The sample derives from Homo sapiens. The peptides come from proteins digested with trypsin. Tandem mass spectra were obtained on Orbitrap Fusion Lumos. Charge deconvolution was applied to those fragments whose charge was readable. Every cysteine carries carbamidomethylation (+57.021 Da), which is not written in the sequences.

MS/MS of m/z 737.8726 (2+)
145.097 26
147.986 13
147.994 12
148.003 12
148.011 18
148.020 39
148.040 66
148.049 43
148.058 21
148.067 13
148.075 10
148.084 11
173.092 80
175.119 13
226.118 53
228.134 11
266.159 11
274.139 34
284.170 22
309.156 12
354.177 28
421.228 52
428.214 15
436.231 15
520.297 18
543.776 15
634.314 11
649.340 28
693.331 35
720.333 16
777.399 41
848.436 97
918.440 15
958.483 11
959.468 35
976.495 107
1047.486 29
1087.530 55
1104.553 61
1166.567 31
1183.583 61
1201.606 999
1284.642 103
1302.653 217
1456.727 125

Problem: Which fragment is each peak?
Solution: 145.097: a2, 173.092: b2, 226.118: internal-PQ, 266.159: y2-H2O, 274.139: b3, 284.170: y2, 354.177: internal-PQQ, 421.228: y3, 428.214: internal-AQEV, 520.297: y4, 543.776: y9-H2O^2, 649.340: y5, 777.399: y6, 848.436: y7, 958.483: y8-H2O, 959.468: y8-NH3, 976.495: y8, 1087.530: y9-NH3, 1104.553: y9, 1201.606: y10, 1284.642: y11-H2O, 1302.653: y11

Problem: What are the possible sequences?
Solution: TATPQQAQEVHEK[Label:13C(6)15N(2)]
Posterior probability: 0.99
Other possibilities: none

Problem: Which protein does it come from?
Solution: Triosephosphate isomerase (TPI1, P60174), residues 176 to 188.

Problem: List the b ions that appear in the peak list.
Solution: b2 and b3.

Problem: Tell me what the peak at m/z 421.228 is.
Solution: The ion at m/z 421.228 is y3, corresponding to the last 3 residues (HEK), charge 1+.

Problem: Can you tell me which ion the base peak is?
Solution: The ion y10 accounts for m/z 1201.606: the last 10 residues (PQQAQEVHEK), charge 1+.